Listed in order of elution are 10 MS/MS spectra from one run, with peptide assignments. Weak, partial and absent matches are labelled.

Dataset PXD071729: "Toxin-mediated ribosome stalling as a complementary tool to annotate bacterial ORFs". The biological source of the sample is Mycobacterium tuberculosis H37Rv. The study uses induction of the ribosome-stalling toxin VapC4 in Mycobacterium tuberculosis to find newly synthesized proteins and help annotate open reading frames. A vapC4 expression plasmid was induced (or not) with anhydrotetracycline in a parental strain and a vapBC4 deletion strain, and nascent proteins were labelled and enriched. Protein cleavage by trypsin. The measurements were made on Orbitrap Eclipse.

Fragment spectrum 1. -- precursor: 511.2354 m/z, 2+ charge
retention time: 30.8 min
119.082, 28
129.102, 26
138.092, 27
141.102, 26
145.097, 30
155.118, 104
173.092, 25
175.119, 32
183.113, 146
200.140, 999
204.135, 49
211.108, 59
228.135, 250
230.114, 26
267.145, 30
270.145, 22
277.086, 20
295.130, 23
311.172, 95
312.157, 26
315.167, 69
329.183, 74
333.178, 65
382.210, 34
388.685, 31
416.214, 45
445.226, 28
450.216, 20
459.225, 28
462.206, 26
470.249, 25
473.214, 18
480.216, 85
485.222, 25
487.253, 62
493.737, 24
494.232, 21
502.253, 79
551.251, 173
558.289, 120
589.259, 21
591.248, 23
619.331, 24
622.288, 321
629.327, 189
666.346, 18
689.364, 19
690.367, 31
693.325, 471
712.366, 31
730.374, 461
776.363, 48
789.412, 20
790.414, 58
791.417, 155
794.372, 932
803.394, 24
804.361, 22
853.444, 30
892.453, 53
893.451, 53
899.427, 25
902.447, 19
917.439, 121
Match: M(ox)AGEEEALR (fairly confident)
Formula: C40H68N12O17S
Identified fragments: 175.12 is y1 | 803.39 is y7
Likely interfering peptide: NLTAAAM(ox)EGK, 2+, precursor 511.25. Ions: 204.14 is y2 | 228.14 is b2 | 329.18 is b3 | 333.18 is y3 | 480.22 is y4 | 551.25 is y5 | 622.29 is y6 | 693.33 is y7 | 794.37 is y8

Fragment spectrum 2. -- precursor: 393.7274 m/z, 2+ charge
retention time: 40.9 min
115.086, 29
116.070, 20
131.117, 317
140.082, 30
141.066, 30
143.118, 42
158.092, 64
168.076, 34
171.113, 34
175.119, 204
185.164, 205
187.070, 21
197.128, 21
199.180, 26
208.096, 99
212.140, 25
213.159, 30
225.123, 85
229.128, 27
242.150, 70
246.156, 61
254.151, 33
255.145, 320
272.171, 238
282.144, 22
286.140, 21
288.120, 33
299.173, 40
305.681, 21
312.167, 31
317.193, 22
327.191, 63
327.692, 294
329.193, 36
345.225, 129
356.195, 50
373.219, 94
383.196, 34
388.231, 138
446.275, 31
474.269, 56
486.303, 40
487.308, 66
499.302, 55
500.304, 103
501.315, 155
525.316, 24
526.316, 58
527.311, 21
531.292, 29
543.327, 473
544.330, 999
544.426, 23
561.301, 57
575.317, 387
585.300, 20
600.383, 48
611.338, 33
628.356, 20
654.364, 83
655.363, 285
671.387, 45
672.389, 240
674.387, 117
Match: ADVLAAAR (fairly confident)
Formula: C33H59N11O11
Identified fragments: 175.12 is y1 | 246.16 is y2 | 317.19 is y3 | 388.23 is y4 | 501.32 is y5 | 600.38 is y6 | 187.07 is b2 | 286.14 is b3 | 158.09 is y1-17 | 229.13 is y2-17
Likely interfering peptide: LQGLTPR, 2+, precursor 392.74. Ions: 242.15 is b2 | 272.17 is y2 | 299.17 is b3 | 373.22 is y3 | 486.30 is y4 | 543.33 is y5 | 671.39 is y6

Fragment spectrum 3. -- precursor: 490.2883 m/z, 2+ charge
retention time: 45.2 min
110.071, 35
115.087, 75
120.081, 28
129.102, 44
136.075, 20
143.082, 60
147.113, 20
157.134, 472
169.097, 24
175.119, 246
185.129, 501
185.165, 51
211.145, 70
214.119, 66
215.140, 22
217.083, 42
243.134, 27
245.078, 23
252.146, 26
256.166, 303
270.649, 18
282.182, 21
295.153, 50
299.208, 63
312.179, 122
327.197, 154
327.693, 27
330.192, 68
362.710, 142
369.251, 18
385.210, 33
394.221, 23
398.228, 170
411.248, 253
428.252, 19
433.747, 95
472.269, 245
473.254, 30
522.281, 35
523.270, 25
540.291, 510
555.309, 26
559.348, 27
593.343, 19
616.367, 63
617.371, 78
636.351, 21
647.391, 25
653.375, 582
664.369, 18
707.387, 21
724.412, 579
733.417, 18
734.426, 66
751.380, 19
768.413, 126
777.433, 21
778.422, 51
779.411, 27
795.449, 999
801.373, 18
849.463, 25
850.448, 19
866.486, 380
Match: LAAALEVHR (confident)
Formula: C43H74N14O12
Identified fragments: 175.12 is y1 | 312.18 is y2 | 411.25 is y3 | 540.29 is y4 | 270.65 is y4^2 | 653.38 is y5 | 724.41 is y6 | 362.71 is y6^2 | 795.45 is y7 | 398.23 is y7^2 | 866.49 is y8 | 433.75 is y8^2 | 185.13 is b2 | 256.17 is b3 | 295.15 is y2-17 | 394.22 is y3-17 | 522.28 is y4-18 | 523.27 is y4-17 | 636.35 is y5-17 | 707.39 is y6-17 | 777.43 is y7-18 | 778.42 is y7-17 | 849.46 is y8-17 | 157.13 is a2 | 115.09 is internal AA-28 | 143.08 is internal AA | 214.12 is internal AAA | 215.14 is internal LE-28 | 243.13 is internal LE | 385.21 is internal AALE | 110.07 is imm H

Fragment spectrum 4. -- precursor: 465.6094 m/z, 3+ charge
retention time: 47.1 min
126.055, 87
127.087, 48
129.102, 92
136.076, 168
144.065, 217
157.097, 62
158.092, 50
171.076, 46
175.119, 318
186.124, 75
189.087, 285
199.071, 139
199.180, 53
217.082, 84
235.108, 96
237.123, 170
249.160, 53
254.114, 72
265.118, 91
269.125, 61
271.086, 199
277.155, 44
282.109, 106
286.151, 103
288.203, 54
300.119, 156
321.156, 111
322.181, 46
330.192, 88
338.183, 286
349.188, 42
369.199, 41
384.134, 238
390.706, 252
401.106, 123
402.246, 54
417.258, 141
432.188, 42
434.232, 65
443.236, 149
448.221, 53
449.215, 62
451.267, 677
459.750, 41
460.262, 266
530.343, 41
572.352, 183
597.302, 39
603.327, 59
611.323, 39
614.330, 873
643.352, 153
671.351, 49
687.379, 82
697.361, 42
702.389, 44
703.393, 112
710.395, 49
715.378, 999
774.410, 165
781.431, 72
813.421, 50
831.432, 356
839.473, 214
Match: IGTVGKPVPGNSLR (fairly confident)
Formula: C61H107N19O18
Identified fragments: 175.12 is y1 | 288.20 is y2 | 643.35 is y6 | 322.18 is y6^2 | 839.47 is y8 | 158.09 is y1-17
Likely interfering peptide: VGSDGINIR, 2+, precursor 465.75. Ions: 157.10 is b2 | 402.25 is y3 | 572.35 is y5 | 687.38 is y6 | 774.41 is y7 | 831.43 is y8

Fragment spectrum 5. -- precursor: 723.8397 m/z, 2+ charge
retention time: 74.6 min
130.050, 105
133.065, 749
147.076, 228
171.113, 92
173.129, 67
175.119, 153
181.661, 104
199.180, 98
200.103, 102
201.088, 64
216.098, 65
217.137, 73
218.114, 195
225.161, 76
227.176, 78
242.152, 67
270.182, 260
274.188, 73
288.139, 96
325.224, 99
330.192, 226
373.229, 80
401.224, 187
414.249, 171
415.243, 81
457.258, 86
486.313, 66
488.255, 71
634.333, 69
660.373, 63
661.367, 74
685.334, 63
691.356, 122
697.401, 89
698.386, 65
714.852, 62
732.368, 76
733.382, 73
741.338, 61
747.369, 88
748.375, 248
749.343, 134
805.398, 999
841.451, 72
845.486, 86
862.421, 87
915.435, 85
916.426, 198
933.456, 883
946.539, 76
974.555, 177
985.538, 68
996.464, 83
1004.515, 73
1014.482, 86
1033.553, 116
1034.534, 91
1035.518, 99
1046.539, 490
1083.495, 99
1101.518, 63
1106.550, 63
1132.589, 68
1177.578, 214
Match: IPDFHMSSVSQAQ (fairly confident)
Formula: C62H95N17O21S
Identified fragments: 147.08 is y1 | 218.11 is y2 | 741.34 is b6 | 1014.48 is b9 | 1101.52 is b10 | 130.05 is y1-17 | 200.10 is y2-18 | 201.09 is y2-17 | 996.46 is b9-18 | 1083.50 is b10-18
Likely interfering peptide: IGVMLQGGGGYPAAR, 2+, precursor 723.88. Ions: 171.11 is b2 | 175.12 is y1 | 270.18 is b3 | 401.22 is b4 | 414.25 is y4 | 634.33 is y6 | 691.36 is y7 | 748.38 is y8 | 805.40 is y9 | 933.46 is y10 | 1046.54 is y11 | 1177.58 is y12

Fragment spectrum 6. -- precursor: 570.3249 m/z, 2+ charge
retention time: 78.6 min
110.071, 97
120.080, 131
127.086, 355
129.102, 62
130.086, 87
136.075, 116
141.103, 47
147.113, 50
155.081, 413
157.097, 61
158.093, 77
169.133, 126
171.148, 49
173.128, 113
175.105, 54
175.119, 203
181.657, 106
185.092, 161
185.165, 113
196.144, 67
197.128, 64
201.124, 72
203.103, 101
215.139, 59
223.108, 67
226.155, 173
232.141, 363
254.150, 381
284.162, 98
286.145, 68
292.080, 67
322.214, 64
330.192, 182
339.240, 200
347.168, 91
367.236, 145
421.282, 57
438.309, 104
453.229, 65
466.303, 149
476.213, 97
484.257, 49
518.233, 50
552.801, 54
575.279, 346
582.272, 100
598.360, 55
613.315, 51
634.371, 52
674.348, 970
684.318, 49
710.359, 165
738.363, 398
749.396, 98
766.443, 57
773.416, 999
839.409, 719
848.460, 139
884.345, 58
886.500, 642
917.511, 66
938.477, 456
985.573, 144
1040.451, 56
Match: GPVLVVVEDGR (confident)
Formula: C50H86N14O16
Identified fragments: 175.12 is y1 | 232.14 is y2 | 347.17 is y3 | 476.21 is y4 | 575.28 is y5 | 674.35 is y6 | 773.42 is y7 | 886.50 is y8 | 985.57 is y9 | 155.08 is b2 | 254.15 is b3 | 367.24 is b4 | 466.30 is b5 | 158.09 is y1-17 | 127.09 is a2 | 226.16 is a3 | 339.24 is a4 | 438.31 is a5 | 169.13 is internal PV-28 | 197.13 is internal PV

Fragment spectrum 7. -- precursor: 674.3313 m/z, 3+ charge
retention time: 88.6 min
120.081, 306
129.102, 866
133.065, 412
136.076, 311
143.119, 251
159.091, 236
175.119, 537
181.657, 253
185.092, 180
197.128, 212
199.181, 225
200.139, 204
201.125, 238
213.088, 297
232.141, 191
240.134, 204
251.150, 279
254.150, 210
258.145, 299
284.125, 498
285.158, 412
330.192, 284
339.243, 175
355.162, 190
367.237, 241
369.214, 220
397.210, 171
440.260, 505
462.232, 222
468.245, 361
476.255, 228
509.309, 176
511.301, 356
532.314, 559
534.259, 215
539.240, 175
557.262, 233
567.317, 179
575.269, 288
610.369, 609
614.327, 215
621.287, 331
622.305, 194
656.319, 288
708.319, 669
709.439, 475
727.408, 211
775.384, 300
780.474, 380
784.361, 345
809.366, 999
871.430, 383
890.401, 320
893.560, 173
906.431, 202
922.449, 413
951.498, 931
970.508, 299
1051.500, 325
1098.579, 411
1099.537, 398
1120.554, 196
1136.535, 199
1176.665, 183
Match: IAWKGDEAVELTSSTEER (fairly confident)
Formula: C86H137N23O33
Identified fragments: 175.12 is y1 | 534.26 is y4 | 621.29 is y5 | 708.32 is y6 | 809.37 is y7 | 922.45 is y8 | 1051.50 is y9 | 871.43 is b8 | 970.51 is b9 | 1099.54 is b10 | 159.09 is imm W
Likely interfering peptide: AVPDALAVVAPPAR, 2+, precursor 673.89. Ions: 440.26 is y4 | 511.30 is y5 | 567.32 is b6 | 610.37 is y6 | 709.44 is y7 | 780.47 is y8 | 893.56 is y9

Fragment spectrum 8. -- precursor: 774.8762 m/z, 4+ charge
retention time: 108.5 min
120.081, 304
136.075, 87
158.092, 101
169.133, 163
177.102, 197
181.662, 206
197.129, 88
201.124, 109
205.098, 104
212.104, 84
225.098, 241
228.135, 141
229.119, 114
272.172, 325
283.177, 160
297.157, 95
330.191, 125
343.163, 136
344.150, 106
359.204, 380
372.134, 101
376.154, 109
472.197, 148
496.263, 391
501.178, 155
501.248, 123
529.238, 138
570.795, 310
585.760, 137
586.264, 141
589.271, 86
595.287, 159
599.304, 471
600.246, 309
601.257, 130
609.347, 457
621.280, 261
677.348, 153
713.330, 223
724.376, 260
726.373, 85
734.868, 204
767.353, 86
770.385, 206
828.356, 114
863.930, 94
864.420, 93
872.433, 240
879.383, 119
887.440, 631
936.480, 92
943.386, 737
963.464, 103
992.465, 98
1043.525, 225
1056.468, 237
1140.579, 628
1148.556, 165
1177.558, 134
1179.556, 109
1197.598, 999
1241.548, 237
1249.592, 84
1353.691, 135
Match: SHM(ox)EVLDDLNAIGFANGVGPGVYDIHSPR (confident)
Formula: C135H206N38O44S
Identified fragments: 272.17 is y2 | 359.20 is y3 | 496.26 is y4 | 609.35 is y5 | 724.38 is y6 | 887.44 is y7 | 1043.53 is y9 | 1140.58 is y10 | 570.80 is y10^2 | 1197.60 is y11 | 599.30 is y11^2 | 1353.69 is y13 | 677.35 is y13^2 | 225.10 is b2 | 372.13 is b3 | 501.18 is b4 | 600.25 is b5 | 713.33 is b6 | 828.36 is b7 | 943.39 is b8 | 472.20 is b8^2 | 1056.47 is b9 | 585.76 is b10^2 | 1241.55 is b11 | 621.28 is b11^2 | 158.09 is y1-17 | 879.38 is b8-64 | 992.47 is b9-64 | 1177.56 is b11-64 | 177.10 is internal GF-28 | 201.12 is internal EV-28 | 205.10 is internal GF | 212.10 is internal GPG | 228.14 is internal LN | 229.12 is internal EV | 343.16 is internal DLN | 376.15 is internal M(ox)EV | 529.24 is internal YDIH | 120.08 is imm F | 136.08 is imm Y | 586.26 is b10^2+i
Likely interfering peptide: WLHGTGDPVITPDLLDGYAER, 3+, precursor 775.72. Ions: 595.29 is y5 | 767.35 is b7 | 936.48 is y8 | 963.46 is b9 | 1148.56 is y10

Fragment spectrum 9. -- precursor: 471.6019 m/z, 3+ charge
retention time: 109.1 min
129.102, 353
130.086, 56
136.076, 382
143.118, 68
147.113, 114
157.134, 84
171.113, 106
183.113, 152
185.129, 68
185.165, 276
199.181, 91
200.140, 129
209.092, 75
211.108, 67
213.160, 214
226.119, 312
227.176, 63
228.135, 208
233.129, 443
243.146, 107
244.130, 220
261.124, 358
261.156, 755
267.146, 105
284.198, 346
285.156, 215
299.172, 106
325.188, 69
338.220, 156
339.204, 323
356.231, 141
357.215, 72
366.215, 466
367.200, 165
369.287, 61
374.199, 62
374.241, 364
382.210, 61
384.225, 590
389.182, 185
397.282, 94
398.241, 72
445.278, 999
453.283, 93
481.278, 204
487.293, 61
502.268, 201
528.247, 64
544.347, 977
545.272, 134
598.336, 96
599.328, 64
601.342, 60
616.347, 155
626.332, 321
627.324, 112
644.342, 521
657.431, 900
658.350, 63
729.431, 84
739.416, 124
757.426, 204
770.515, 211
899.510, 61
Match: IGELTFDVIHLR (tentative) / VIAFIIIFGMC(cam)K with an M+1 precursor (doubtful)
The evidence is split between these peptides.
Identified fragments, taking the likeliest candidate: 899.51 is y7 | 171.11 is b2 | 143.12 is a2
Likely interfering peptide: QVGVPYILVALNK, 3+, precursor 471.95. Ions: 147.11 is y1 | 228.14 is b2 | 261.16 is y2 | 285.16 is b3 | 374.24 is y3 | 384.23 is b4 | 445.28 is y4 | 481.28 is b5 | 544.35 is y5 | 644.34 is b6 | 657.43 is y6 | 757.43 is b7 | 770.52 is y7

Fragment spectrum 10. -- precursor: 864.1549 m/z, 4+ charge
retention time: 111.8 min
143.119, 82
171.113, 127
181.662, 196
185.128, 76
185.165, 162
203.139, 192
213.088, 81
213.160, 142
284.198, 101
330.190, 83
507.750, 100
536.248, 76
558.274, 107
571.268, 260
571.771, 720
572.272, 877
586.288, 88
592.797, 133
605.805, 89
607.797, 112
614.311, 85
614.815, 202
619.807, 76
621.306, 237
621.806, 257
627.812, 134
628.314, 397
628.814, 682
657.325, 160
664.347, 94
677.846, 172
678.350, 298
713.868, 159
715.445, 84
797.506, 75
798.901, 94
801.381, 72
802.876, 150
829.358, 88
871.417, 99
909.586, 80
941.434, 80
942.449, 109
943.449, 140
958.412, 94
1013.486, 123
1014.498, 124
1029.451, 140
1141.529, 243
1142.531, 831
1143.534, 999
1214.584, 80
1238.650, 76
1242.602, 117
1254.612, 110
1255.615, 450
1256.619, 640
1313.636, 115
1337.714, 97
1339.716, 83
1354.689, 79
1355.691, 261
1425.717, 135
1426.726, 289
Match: LGADEAVHDMLGVTPDLDPITTLC(cam)EHEEYGR (tentative)
Identified fragments: 802.88 is y13^2 | 171.11 is b2 | 1142.53 is y20-18^2 | 143.12 is a2